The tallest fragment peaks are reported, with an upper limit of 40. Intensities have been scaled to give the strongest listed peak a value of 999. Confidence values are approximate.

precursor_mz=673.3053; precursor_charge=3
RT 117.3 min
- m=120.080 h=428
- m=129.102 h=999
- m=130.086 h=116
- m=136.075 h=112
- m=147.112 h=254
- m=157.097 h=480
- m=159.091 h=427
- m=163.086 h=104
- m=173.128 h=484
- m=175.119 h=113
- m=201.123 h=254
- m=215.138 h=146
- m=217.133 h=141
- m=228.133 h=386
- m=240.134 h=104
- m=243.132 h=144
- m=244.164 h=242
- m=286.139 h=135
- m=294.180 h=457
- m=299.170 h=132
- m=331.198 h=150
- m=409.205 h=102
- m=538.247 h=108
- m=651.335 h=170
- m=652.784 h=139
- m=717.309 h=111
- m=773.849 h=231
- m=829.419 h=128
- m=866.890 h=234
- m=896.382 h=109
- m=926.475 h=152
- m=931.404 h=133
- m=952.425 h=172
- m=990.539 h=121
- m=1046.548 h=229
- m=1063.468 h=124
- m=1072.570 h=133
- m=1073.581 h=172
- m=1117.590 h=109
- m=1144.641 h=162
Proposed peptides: {"[+43.0058]-IEWLESHQDADIEDFK": "99%"}
Mods: carbamylation on the N-terminus
Elemental formula: C89H128N22O32
Precursor mass error: -6.2 ppm
Cleavages seen: 11 of 15
Order not fixed by the main ion series: S6-Q8, D9-D11
Fragment annotation: y1 (147.11); y2 (294.18); y3 (409.21); y4 (538.25); y5 (651.34); y8 (952.43); y11(2+) (652.78); y12(2+) (717.31); y13(2+) (773.85); y14(2+) (866.89); y15(2+) (931.40); b1 (157.10); b2 (286.14); y1-NH3 (130.09); y9-NH3 (1063.47); a1 (129.10); internal LE-CO (215.14); internal LE (243.13); F immonium (120.08); W immonium (159.09)

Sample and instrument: In terms of species, the sample is from Homo sapiens. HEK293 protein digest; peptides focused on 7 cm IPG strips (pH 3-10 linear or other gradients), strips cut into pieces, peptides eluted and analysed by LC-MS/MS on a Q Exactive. Protease used: trypsin. Fragment ions were generated by HCD.